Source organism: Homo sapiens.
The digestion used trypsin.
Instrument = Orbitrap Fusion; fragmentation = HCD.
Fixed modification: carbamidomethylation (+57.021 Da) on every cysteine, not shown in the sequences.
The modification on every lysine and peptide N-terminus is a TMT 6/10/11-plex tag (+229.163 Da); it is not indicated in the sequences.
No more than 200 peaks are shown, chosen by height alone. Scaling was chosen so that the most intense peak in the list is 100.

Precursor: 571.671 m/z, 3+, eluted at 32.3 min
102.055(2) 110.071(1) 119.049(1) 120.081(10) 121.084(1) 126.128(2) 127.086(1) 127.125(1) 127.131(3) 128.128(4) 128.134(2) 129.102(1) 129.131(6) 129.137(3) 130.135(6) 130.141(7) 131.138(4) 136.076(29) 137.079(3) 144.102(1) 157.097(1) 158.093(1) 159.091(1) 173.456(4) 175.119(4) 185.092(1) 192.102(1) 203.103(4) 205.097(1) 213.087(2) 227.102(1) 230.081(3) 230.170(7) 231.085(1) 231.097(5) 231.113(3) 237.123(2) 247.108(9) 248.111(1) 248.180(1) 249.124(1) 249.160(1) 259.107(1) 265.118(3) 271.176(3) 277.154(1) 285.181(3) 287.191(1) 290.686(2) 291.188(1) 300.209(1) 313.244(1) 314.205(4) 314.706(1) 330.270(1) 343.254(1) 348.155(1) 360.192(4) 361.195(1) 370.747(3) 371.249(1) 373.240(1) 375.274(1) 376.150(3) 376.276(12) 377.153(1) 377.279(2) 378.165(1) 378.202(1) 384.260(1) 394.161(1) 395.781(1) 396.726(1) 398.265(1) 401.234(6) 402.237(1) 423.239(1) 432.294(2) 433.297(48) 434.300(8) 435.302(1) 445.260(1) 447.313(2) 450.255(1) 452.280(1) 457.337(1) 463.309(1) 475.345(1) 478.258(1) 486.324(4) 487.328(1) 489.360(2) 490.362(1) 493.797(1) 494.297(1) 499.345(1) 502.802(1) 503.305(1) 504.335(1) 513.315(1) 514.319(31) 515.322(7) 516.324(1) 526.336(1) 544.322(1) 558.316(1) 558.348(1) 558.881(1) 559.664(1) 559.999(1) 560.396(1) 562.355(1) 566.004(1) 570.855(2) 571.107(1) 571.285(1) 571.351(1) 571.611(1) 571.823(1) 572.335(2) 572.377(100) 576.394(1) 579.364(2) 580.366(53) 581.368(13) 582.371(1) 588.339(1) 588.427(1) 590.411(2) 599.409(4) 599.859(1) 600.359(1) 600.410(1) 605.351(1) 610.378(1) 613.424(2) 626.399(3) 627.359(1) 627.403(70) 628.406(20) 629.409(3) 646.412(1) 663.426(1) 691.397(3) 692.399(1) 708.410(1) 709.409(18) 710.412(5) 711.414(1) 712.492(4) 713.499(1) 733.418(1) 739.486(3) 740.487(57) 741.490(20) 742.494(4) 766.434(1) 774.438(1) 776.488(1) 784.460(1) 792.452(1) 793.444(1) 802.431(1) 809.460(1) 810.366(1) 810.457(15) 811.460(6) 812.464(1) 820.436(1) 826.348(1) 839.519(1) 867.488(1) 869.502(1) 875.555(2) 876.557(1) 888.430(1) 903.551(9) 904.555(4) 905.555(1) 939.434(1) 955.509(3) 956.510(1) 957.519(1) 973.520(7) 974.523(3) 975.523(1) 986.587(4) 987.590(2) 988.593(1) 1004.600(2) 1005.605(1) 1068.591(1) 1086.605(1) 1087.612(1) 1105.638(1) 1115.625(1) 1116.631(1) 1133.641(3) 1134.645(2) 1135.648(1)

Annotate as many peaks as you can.
y1 +K = 376.276 | y2 +G = 433.297 | y3 +F = 580.366 | y3++ = 290.686 | y4 +E = 709.409 | y5 +T = 810.457 | y6 +Y = 973.520 | y7 +I = 1086.605 | b1 +G = 287.191 | b2 +N = 401.234 | b3 +L = 514.319 | b4 +L = 627.403 | b5 +I = 740.487 | b6 +Y = 903.551 | b7 +T = 1004.600 | b8 +E = 1133.641 | y3-H2O = 562.355 | y4-H2O = 691.397 | y5-H2O = 792.452 | y5-H2O++ = 396.726 | y6-H2O = 955.509 | y6-H2O++ = 478.258 | y7-H2O = 1068.591 | b4-NH3 = 610.378 | b7-H2O = 986.587 | b8-H2O = 1115.625 | a2 = 373.240 | a3 = 486.324 | a4 = 599.409 | a5 = 712.492 | a6 = 875.555 | int(TE-CO) = 203.103 | int(FG) = 205.097 | int(TE-H2O) = 213.087 | int(TE) = 231.097 | int(YT-CO) = 237.123 | int(YT-H2O) = 247.108 | int(IY-CO) = 249.160 | int(YT) = 265.118 | int(IY) = 277.154 | int(IYT-H2O) = 360.192 | int(YTE-H2O) = 376.150 | int(TEF) = 378.165 | int(IYT) = 378.202 | int(YTE) = 394.161 | E immonium = 102.055 | F immonium = 120.081 | Y immonium = 136.076 | cleaved tag = 230.170 | tag reporter = 126.128 | tag reporter = 127.125 | tag reporter = 127.131 | tag reporter = 128.128 | tag reporter = 128.134 | tag reporter = 129.131 | tag reporter = 129.137 | tag reporter = 130.135 | tag reporter = 130.141 | tag reporter = 131.138 | F immonium iso1 = 121.084 | Y immonium iso1 = 137.079 | int(YT-H2O) iso1 = 248.111 | y3++ iso1 = 291.188 | int(IYT-H2O) iso1 = 361.195 | int(YTE-H2O) iso1 = 377.153 | y1 iso1 = 377.279 | b2 iso1 = 402.237 | y2 iso1 = 434.300 | y2 iso2 = 435.302 | a3 iso1 = 487.328 | b3 iso1 = 515.322 | b3 iso2 = 516.324 | y3 iso1 = 581.368 | y3 iso2 = 582.371 | a4 iso1 = 600.410 | b4 iso1 = 628.406 | b4 iso2 = 629.409 | y4-H2O iso1 = 692.399 | y4 iso1 = 710.412 | y4 iso2 = 711.414 | a5 iso1 = 713.499 | b5 iso1 = 741.490 | b5 iso2 = 742.494 | y5 iso1 = 811.460 | y5 iso2 = 812.464 | a6 iso1 = 876.557 | b6 iso1 = 904.555 | b6 iso2 = 905.555 | y6-H2O iso1 = 956.510 | y6-H2O iso2 = 957.519 | y6 iso1 = 974.523 | y6 iso2 = 975.523 | b7-H2O iso1 = 987.590 | b7-H2O iso2 = 988.593 | b7 iso1 = 1005.605 | y7 iso1 = 1087.612 | b8-H2O iso1 = 1116.631 | b8 iso1 = 1134.645 | b8 iso2 = 1135.648

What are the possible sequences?
GNLLIYTEFGK
Confidence: 99%